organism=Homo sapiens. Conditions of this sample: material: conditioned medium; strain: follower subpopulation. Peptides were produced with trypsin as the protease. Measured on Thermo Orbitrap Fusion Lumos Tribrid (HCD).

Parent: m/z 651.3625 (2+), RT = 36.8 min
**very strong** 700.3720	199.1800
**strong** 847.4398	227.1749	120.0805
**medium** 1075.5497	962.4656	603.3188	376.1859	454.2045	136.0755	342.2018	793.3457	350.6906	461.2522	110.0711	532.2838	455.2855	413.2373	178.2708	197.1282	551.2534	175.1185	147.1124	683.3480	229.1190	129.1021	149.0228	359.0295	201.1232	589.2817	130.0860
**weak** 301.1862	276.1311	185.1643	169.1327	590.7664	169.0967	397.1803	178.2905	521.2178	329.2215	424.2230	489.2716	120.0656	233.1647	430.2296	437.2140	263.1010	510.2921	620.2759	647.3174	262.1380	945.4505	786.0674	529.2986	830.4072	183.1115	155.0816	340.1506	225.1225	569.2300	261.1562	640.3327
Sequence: IILDFPAAGSAAR
Probability correct: 99%
Chemical formula: C59H96N16O17
Calculated monoisotopic mass: 1300.7139 Da
Precursor error: -2.7 ppm
Explained intensity: 67%
Backbone bonds with an ion: 7 of 12
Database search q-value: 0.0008
Source protein: Sulfhydryl oxidase 1 (QSOX1, O00391)
Residues: 540-552
Taxon: Homo sapiens
Precursor neutral mass: 1300.710 Da
Termini: one end was not made by the enzyme
Order not fixed by the main ion series: A8-A12
Identified fragments: imm F at 120.0805, int(PA) at 169.0967, y1+ at 175.1185, a2+ at 199.1800, int(LD-CO) at 201.1232, b2+ at 227.1749, int(LD) at 229.1190, int(DF) at 263.1010, int(ILD) at 342.2018, y8++ at 350.6906, int(LDF) at 376.1859, y9++ at 424.2230, b4+ at 455.2855, int(ILDF) at 489.2716, y6+ at 532.2838, y7+ at 603.3188, y8-NH3+ at 683.3480, y8+ at 700.3720, y9-NH3+ at 830.4072, y9+ at 847.4398, y10+ at 962.4656, y11+ at 1075.5497